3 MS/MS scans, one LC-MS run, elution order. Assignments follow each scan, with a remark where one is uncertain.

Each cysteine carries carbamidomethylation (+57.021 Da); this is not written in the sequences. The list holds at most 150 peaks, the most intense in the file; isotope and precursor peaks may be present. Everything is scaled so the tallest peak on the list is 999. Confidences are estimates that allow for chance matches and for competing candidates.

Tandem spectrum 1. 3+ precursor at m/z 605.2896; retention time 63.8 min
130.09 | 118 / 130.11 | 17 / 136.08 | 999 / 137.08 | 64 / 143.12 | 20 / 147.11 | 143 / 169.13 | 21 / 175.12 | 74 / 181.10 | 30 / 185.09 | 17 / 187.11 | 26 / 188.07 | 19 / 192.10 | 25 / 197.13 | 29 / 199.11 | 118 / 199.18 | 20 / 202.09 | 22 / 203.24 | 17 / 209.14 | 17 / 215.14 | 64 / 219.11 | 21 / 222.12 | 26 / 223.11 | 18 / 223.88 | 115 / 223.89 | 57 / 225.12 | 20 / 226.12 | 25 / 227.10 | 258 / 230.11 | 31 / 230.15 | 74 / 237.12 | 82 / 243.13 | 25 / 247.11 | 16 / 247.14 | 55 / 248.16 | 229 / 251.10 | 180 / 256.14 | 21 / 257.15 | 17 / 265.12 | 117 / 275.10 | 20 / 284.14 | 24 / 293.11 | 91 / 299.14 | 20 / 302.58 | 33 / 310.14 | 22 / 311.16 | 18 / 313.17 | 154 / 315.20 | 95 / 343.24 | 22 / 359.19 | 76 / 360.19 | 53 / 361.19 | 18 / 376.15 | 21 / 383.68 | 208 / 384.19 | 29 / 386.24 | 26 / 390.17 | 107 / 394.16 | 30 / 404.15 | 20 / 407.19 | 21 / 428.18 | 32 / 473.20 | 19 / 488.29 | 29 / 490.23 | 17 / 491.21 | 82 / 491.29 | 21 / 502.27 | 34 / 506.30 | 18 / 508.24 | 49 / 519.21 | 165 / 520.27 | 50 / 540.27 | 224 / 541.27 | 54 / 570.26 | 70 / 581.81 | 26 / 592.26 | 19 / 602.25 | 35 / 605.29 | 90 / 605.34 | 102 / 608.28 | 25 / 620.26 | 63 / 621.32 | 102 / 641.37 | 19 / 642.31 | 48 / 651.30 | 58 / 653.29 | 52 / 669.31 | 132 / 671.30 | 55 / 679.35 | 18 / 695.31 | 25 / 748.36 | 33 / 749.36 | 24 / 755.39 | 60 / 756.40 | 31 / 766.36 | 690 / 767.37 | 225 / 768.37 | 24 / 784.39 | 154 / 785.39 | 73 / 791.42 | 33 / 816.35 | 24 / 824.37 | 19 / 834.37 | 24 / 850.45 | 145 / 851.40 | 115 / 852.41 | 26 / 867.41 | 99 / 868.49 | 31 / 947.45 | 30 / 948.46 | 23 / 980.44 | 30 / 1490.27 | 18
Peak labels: -
Match: not identified

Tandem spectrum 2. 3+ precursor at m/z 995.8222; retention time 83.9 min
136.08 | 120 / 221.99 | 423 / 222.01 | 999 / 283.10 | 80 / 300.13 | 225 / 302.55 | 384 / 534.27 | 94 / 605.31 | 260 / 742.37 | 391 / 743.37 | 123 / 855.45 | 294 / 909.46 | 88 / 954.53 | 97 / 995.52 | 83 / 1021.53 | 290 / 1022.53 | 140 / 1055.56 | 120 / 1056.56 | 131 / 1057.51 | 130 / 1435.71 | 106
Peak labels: -
Match: no reliable match

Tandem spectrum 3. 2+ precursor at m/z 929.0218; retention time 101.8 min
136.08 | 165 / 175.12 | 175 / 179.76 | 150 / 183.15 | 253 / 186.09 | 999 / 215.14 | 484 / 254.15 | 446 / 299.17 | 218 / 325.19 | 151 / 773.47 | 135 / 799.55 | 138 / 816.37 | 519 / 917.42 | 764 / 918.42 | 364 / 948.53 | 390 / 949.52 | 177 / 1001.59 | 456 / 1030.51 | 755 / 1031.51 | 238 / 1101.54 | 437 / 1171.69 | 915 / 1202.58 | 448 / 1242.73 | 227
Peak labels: 773.47 y7, 1001.59 y9, 1171.69 y11, 1242.73 y12, 186.09 b2, 299.17 b3
Match: GQLTSQAGIVESLDVLVK - 90%
Molecular formula: C81H141N21O28; Precursor error: +1.9 ppm; Cleavages seen: 6 of 17; Residues whose order the peaks leave open: G1-Q2, T4-Q6, G8-I9, V10-E11, S12-K18

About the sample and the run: The sample derives from Cajanus cajan. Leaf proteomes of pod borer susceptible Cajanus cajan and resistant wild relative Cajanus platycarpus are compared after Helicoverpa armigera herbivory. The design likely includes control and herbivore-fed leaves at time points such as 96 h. Experimental condition: material: leaf. The proteins had been digested by trypsin. Which instrument? Q Exactive HF.